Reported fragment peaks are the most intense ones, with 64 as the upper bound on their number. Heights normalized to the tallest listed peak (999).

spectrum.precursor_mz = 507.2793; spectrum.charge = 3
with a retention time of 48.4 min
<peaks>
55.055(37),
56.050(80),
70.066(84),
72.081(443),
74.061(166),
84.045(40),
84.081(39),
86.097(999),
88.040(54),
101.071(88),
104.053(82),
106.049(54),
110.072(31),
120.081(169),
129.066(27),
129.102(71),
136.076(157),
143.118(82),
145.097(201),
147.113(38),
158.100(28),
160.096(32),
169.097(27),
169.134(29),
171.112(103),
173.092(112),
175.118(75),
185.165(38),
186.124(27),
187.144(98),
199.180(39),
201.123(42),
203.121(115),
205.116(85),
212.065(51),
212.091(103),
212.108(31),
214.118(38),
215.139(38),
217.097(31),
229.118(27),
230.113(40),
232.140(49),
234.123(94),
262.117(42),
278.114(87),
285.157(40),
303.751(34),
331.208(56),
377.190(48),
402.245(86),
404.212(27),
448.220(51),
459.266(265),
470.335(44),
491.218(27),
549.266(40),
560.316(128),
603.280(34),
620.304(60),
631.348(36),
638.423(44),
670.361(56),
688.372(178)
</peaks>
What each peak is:
175.118 y1
232.140 y2
331.208 y3
402.245 y4
459.266 y5
560.316 y6
631.348 y7
688.372 y8
173.092 b2
549.266 b5
620.304 b6
670.361 y8-H2O
603.280 b6-NH3
74.061 a1
145.097 a2
101.071 internal GA-CO
129.066 internal GA
143.118 internal VA-CO
171.112 internal VA
186.124 internal NV-CO
214.118 internal NV
230.113 internal GAT
278.114 internal YN
285.157 internal NVA
448.220 internal AYNV
72.081 immonium V
86.097 immonium L/I
136.076 immonium Y
Peptide call: TAYNVAVLGATGAVGR
Probability correct: 99%
Chemical formula: C66H110N20O21
Calculated mass: 1518.8154 Da
Precursor mass error: +0.4 ppm
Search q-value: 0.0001
Measured neutral mass: 1518.816 Da

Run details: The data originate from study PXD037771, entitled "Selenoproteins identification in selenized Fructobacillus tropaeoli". The sample was taken from Fructobacillus tropaeoli. Enzyme used for proteolysis: trypsin. Fragmentation: HCD; instrument: Q Exactive HF.